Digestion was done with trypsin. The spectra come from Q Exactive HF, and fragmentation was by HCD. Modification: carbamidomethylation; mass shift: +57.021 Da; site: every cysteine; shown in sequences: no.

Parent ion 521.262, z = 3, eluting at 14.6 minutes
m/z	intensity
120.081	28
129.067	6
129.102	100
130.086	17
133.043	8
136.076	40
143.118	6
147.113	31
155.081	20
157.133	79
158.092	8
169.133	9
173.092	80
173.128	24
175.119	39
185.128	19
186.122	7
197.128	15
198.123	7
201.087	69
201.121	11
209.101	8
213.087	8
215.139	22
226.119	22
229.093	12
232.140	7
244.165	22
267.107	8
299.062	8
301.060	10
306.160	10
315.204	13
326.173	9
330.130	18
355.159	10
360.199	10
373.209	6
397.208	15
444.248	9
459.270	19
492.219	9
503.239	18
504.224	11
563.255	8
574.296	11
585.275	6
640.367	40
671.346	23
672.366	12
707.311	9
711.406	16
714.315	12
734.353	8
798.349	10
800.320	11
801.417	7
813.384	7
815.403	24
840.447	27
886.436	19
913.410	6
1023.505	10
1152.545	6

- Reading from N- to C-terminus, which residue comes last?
  Arginine, i.e. R.

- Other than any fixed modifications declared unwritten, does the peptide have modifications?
  Modifications to report: none.

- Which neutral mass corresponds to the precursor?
  Result 1560.764 Da; calc: (m/z − 1.00728) × 3.

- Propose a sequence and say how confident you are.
  ALPQEHAGSPDVQGR [very strong]

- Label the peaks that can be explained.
  m/z 175.119: y1
m/z 232.140: y2
m/z 360.199: y3
m/z 459.270: y4
m/z 574.296: y5
m/z 671.346: y6
m/z 815.403: y8
m/z 886.436: y9
m/z 1023.505: y10
m/z 1152.545: y11
m/z 185.128: b2
m/z 158.092: y1-17
m/z 157.133: a2
m/z 355.159: int(PQE)
m/z 492.219: int(PQEH)
m/z 563.255: int(PQEHA)

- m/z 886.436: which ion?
  The peak at m/z 886.436 is y9: the last 9 residues (AGSPDVQGR), charge 1+.

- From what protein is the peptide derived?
  Spectrin beta chain (SPTBN1, A0A1D5PJY1), residues 809 to 823.

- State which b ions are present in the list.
  b2.